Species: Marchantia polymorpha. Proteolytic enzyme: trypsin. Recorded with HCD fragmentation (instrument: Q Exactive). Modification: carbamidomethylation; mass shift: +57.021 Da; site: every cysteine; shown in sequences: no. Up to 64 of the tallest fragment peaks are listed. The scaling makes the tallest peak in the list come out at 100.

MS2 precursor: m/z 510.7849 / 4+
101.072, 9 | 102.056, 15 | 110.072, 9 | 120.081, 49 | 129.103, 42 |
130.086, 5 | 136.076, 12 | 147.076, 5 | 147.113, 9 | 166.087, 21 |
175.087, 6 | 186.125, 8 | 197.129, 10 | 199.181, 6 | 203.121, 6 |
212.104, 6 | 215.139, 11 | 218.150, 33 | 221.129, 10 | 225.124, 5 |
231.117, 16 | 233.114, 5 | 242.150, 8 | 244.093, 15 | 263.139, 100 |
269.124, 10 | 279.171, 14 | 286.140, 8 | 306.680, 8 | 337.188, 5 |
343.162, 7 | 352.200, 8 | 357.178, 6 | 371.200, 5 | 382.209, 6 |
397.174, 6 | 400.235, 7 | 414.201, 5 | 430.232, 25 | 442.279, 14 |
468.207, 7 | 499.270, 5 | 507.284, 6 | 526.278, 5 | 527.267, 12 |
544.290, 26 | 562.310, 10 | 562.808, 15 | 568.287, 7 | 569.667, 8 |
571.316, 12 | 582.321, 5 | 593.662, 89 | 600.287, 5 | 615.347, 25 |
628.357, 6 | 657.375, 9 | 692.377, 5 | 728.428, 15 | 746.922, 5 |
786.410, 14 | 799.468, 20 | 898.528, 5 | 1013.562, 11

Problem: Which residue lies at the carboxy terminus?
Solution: Lysine, written K.

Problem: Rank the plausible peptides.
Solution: KFPNGLEIQDVAIGKPDAK (almost certain, 99%)

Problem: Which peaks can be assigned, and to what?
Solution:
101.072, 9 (imm Q) | 102.056, 15 (imm E) | 110.072, 9 (unassigned) | 120.081, 49 (imm F) | 129.103, 42 (y_1-H2O) |
130.086, 5 (y_1-NH3) | 136.076, 12 (unassigned) | 147.076, 5 (unassigned) | 147.113, 9 (y_1) | 166.087, 21 (unassigned) |
175.087, 6 (unassigned) | 186.125, 8 (unassigned) | 197.129, 10 (unassigned) | 199.181, 6 (unassigned) | 203.121, 6 (unassigned) |
212.104, 6 (unassigned) | 215.139, 11 (unassigned) | 218.150, 33 (y_2) | 221.129, 10 (unassigned) | 225.124, 5 (unassigned) |
231.117, 16 (unassigned) | 233.114, 5 (unassigned) | 242.150, 8 (int AIG) | 244.093, 15 (unassigned) | 263.139, 100 (unassigned) |
269.124, 10 (int PNG) | 279.171, 14 (unassigned) | 286.140, 8 (int DVA) | 306.680, 8 (unassigned) | 337.188, 5 (unassigned) |
343.162, 7 (int QDV) | 352.200, 8 (unassigned) | 357.178, 6 (int IQD) | 371.200, 5 (unassigned) | 382.209, 6 (int PNGL) |
397.174, 6 (unassigned) | 400.235, 7 (y_8++) | 414.201, 5 (int NGLE) | 430.232, 25 (y_4) | 442.279, 14 (unassigned) |
468.207, 7 (unassigned) | 499.270, 5 (unassigned) | 507.284, 6 (y_10++) | 526.278, 5 (b_5-H2O) | 527.267, 12 (b_5-NH3) |
544.290, 26 (b_5) | 562.310, 10 (y_11-H2O++) | 562.808, 15 (y_11-NH3++) | 568.287, 7 (unassigned) | 569.667, 8 (unassigned) |
571.316, 12 (y_11++) | 582.321, 5 (unassigned) | 593.662, 89 (unassigned) | 600.287, 5 (unassigned) | 615.347, 25 (y_6) |
628.357, 6 (unassigned) | 657.375, 9 (b_6) | 692.377, 5 (y_13++) | 728.428, 15 (y_7) | 746.922, 5 (unassigned) |
786.410, 14 (b_7) | 799.468, 20 (y_8) | 898.528, 5 (y_9) | 1013.562, 11 (y_10)

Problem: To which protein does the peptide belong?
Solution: FK506-binding protein (AXG93_3719s1300, A0A176VMF6), residues 371 to 389; it is shared, with other genes numbering 1.

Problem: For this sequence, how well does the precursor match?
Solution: The calculated m/z is 510.7836, so the error is +2.6 ppm.

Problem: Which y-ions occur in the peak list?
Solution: y1, y2, y4, y6, y7, y8, y9, y10, y11 and y13.

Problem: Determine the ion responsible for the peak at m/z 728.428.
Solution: You are looking at y_7 at m/z 728.428, which corresponds to the last 7 residues (IGKPDAK), charge 1+.